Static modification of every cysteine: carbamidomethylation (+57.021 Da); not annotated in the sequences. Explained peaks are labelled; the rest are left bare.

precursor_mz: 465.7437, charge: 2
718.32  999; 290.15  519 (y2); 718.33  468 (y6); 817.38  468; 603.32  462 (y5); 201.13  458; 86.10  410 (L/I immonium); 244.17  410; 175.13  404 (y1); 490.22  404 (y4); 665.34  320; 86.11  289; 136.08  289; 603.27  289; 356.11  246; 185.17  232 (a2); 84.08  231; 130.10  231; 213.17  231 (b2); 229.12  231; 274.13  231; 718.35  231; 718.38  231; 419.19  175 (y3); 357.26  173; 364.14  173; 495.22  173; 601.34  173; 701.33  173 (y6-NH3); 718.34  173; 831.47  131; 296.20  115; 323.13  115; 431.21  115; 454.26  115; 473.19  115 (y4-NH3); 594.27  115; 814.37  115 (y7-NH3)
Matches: {"VIDIAEDR": "99%"}
PTMs: none; Calculated mass: 929.4818 Da; Error: -9.6 ppm; Bond coverage: 6 of 7; Taxon: Helicobacter pylori; Measured neutral mass: 929.473 Da; Residues the ladder does not order: V1-I2

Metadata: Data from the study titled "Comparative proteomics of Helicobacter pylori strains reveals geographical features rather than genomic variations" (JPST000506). Recorded for this sample: organism: Helicobacter pylori. The digest was prepared with trypsin.